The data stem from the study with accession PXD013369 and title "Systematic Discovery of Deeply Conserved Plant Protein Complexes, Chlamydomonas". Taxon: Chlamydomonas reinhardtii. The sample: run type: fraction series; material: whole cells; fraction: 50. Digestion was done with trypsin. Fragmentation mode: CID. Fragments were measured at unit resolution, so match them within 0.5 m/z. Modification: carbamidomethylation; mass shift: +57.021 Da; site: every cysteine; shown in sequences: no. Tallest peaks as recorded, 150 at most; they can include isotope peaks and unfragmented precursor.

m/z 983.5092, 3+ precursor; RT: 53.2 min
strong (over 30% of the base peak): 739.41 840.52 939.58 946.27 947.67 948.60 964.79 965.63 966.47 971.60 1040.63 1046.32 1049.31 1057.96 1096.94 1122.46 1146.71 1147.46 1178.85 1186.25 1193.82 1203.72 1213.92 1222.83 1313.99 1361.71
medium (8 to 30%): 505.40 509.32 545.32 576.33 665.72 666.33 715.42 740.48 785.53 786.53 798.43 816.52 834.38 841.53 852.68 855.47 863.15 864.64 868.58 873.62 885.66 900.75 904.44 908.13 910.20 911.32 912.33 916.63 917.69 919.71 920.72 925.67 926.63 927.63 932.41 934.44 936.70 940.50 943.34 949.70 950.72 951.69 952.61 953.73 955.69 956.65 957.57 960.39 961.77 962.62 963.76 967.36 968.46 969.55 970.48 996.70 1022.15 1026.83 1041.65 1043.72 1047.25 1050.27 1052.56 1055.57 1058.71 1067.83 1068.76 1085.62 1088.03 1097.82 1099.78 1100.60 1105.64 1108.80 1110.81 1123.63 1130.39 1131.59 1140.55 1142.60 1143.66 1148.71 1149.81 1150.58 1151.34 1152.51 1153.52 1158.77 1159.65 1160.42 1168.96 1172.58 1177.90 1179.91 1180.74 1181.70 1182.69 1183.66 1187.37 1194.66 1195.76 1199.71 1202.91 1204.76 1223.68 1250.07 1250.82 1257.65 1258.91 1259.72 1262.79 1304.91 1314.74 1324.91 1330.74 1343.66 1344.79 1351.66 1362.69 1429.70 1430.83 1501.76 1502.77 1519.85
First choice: TTTGALSTTPTANLVSAGTYTVTYASIGTK [99%]
Modified residues: none | Molecular formula: C128H210N32O47 | Monoisotopic mass: 2947.5026 Da | Precursor error: +1.1 ppm | Intensity explained: 26% | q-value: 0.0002 | Measured neutral mass: 2947.506 Da | Order not shown by the fragments: T1-L6, S7-T8, P10-L14, S16-A17, G18-T19, S26-K30
Peak annotations: y5 505.40 | y6 +A 576.33 | y7 +Y 739.41 | y8 +T 840.52 | y9 +V 939.58 | y10 +T 1040.63 | y11 +Y 1203.72 | y13 +GT 1361.71 | y15 +SA 1519.85 | y21 2+ 1057.96 | y22 2+ +T 1108.80 | y24 2+ +ST 1202.91 | b6 545.32 | b9 +STT 834.38 | b14 1330.74 | b19 2+ 873.62 | b23 2+ 1105.64 | b25 2+ +YA 1222.83 | b9-H2O 816.52 | b12-H2O 1085.62 | b20-H2O 2+ 946.27 | b22-H2O 2+ 1046.32 | b8-H2O or b15 2+ 715.42 | y7 13C 740.48 | y8 13C 841.53 | y9 13C 940.50 | y10 13C 1041.65 | y11 13C 1204.76 | y13 13C 1362.69